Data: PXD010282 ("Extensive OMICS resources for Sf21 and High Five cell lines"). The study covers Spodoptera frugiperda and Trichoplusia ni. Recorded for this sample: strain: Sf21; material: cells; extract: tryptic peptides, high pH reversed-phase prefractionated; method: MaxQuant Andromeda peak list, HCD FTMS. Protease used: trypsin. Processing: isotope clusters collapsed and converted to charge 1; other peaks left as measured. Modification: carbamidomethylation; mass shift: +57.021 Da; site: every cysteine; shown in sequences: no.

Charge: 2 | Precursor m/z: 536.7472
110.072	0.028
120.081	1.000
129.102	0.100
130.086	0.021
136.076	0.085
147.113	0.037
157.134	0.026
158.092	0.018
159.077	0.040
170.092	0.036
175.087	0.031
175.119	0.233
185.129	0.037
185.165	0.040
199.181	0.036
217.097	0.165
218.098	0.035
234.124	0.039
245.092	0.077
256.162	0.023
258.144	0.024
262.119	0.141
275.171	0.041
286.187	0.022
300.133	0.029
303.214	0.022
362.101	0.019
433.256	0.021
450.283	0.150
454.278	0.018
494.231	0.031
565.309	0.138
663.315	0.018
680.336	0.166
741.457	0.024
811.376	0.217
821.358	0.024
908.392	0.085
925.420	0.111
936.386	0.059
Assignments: F immonium = 120.081, y1-17 = 158.092, y1 = 175.119, a2 = 234.124, b2-17 = 245.092, b2 = 262.119, y2-17 = 286.187, y2 = 303.214, int. MDD = 362.101, y3-17 = 433.256, y3 = 450.283, y4 = 565.309, y5-17 = 663.315, y5 = 680.336, y6 = 811.376, y7-17 = 908.392, y7 = 925.420
Hits:
#1 FNMDDFKR, confident
Modifications: none; Mass error: -0.9 ppm; Cleavages seen: 7 of 7; Observed mass: 1071.480 Da